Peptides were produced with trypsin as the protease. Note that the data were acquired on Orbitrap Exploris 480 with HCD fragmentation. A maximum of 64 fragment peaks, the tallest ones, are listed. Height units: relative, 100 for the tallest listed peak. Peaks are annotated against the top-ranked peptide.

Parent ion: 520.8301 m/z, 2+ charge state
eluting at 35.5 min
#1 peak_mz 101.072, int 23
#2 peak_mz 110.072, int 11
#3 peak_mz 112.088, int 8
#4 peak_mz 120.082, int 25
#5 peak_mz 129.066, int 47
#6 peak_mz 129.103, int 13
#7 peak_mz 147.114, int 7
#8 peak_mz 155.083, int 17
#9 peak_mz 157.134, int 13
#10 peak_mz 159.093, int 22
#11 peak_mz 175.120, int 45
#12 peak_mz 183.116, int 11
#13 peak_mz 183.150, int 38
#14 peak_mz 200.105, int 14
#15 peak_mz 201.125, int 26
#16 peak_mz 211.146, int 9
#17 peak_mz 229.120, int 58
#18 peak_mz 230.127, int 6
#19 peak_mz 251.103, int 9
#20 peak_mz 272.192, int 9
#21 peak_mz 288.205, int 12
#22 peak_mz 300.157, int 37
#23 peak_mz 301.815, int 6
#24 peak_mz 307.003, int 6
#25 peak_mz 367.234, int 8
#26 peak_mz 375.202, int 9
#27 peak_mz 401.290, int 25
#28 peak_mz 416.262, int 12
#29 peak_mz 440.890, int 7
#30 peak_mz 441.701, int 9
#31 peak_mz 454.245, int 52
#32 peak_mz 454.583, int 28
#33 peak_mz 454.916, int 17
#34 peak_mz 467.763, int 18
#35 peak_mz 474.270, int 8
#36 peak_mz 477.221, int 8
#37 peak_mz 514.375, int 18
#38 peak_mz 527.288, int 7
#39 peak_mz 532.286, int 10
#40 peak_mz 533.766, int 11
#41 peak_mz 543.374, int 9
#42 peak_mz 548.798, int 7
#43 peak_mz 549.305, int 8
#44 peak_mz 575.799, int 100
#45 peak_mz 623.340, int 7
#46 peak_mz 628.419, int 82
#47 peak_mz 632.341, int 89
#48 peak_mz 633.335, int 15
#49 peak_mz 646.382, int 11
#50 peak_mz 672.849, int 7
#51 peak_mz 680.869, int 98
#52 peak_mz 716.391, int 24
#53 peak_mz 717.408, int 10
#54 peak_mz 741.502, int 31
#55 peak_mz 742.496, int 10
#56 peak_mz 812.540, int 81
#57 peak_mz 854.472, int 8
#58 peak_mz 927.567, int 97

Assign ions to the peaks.
y1 +R	175.120
y2 +I	288.205
y3 +I	401.290
y4 +I	514.375
y5 +N	628.419
y6 +L	741.502
y7 +A	812.540
y8 +D	927.567
b2 +ID	229.120
b3 +A	300.157
b5 +LN	527.288
b6-NH3	623.340
a2	201.125
immonium R-NH3	112.088

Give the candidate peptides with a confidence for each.
IDALNIIIR 0.99

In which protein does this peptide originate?
tRNA(5-methylaminomethyl-2-thiouridylate) methyltransferase (C3Y92_01510, A0A4P6HGC1, Solidesulfovibrio carbinolicus), residues 123 to 131.